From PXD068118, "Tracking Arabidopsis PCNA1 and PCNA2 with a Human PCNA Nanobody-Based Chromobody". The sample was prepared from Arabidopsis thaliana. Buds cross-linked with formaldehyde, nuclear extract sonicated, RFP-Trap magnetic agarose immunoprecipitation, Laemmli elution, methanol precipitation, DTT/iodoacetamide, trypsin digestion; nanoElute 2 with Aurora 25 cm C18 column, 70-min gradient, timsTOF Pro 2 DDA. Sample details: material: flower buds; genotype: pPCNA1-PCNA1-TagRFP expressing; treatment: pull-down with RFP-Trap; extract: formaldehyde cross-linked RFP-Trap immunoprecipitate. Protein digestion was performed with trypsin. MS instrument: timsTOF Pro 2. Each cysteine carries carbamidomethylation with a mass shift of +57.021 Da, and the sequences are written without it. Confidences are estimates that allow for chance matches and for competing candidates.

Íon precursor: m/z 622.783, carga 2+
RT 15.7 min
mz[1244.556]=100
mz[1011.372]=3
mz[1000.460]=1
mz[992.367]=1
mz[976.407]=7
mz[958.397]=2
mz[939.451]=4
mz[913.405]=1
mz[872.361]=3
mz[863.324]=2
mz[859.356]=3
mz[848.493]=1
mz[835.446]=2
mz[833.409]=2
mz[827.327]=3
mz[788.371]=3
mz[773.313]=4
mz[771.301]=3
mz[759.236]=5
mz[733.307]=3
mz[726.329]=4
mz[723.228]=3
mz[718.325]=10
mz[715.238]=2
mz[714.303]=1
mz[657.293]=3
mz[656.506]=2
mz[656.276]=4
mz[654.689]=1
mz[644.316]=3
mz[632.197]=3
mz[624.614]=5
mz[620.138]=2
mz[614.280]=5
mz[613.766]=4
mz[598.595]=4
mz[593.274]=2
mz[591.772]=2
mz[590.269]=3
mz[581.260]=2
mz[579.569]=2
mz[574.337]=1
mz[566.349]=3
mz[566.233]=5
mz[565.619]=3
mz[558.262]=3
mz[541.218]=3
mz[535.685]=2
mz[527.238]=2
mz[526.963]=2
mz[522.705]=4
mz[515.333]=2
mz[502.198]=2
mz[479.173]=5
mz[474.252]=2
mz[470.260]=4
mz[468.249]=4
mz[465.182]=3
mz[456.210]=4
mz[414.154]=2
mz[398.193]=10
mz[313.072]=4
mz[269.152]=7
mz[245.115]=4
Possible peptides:
* [+26.0157]-IEEEEDTKPE, probability 80%
* anything else, probability 20%
Measured neutral mass: 1243.551 Da
Fragment ions: precursor 1244.556 | b3 398.193 | y6 718.325 | y8 976.407 | b2 269.152 | precursor-H2O++ 613.766 | y2 245.115 | b5 656.276 | b6 771.301 | b7 872.361 | y4 474.252 | y8-H2O 958.397 | b4 527.238 | b8 1000.460